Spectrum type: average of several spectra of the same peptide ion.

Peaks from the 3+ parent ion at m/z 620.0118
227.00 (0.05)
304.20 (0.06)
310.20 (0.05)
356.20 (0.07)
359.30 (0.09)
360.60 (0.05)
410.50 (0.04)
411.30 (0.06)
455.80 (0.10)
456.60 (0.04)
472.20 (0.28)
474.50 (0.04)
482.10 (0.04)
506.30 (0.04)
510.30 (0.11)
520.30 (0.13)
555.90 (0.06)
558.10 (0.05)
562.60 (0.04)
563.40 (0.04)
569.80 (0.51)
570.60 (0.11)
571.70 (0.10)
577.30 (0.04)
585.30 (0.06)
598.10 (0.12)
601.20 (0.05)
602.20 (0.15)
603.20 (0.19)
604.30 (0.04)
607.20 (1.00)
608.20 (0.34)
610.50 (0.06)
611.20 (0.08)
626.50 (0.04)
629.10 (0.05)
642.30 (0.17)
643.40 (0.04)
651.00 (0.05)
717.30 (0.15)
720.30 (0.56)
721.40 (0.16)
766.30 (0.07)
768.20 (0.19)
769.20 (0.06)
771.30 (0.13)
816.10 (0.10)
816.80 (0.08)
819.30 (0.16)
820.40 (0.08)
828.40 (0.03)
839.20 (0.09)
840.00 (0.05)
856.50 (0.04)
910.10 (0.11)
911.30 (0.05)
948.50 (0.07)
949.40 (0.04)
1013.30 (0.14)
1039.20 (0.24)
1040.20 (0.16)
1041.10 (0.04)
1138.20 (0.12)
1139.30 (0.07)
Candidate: LLESDAPLAEVLPSIYK 0.99
Explained intensity: 62%
Source protein: Inducible ornithine decarboxylase (speF, P24169)
Species: Escherichia coli
Residues whose order the peaks leave open: S4-D5, P7-L8, P13-I15
Peak labels:
607.20,y5
720.30,y6
569.80,b11^2
608.20,y5 isotope
1039.20,b10
721.40,y6 isotope
819.30,y7
1040.20,b10 isotope
520.30,b10^2
1138.20,b11
910.10,b9
510.30,y9^2 or y4
455.80,b9^2
816.10,y15^2
839.20,b8
820.40,y7 isotope
611.20,b6-18
1139.30,b11 isotope
948.50,y8
356.20,b3
304.20,y5^2
629.10,b6
558.10,b5
227.00,b2
310.20,y2
651.00,y12^2
360.60,y6^2
856.50,b16^2
949.40,y8 isotope

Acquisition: Taxon: Escherichia coli. Acquired with CID fragmentation. Fragment masses are of low resolution, good to about 0.5 m/z.